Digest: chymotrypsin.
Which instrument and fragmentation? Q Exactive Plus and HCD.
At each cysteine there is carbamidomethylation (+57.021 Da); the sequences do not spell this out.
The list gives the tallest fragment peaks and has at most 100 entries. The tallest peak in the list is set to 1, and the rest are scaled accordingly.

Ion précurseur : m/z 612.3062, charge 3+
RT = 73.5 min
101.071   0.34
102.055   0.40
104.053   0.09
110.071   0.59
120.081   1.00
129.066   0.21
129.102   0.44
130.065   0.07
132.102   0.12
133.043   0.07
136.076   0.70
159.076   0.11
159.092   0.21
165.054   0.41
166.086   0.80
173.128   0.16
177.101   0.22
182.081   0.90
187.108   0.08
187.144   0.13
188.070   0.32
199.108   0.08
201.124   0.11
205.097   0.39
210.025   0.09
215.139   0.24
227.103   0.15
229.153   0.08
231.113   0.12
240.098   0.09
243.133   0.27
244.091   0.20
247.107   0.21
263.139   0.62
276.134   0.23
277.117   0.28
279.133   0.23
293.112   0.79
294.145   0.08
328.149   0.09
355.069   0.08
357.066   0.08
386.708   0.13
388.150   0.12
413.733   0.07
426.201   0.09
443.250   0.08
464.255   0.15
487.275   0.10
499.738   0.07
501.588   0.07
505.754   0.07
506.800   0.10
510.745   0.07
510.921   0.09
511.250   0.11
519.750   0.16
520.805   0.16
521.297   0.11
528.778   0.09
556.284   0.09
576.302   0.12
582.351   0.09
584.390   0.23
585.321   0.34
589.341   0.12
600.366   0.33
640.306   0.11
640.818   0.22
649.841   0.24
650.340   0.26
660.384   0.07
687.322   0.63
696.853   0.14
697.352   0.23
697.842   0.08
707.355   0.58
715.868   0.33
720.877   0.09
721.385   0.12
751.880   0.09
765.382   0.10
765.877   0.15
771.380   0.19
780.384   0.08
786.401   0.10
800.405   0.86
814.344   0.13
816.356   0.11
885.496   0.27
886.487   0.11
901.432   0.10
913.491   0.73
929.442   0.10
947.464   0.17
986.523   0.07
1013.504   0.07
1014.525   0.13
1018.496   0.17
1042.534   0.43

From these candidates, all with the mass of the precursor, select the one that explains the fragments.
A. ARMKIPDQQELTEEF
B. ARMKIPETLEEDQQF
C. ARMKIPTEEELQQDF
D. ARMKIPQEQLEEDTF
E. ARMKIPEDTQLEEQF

ARMKIPETLEEDQQF, candidate B.

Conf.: secure, 99%
What each peak is: 101.071 = imm. Q; 102.055 = imm. E; 104.053 = imm. M; 120.081 = imm. F; 166.086 = y(1); 276.134 = y(2)-H2O; 277.117 = y(2)-NH3; 294.145 = y(2); 328.149 = int(PET); 413.733 = b(7)²⁺; 464.255 = b(8)²⁺; 487.275 = b(4); 520.805 = b(9)²⁺; 582.351 = b(5)-H2O; 585.321 = b(10)²⁺; 600.366 = b(5); 649.841 = b(11)²⁺; 650.340 = b(11)²⁺ 13C; 707.355 = b(12)²⁺; 771.380 = b(13)²⁺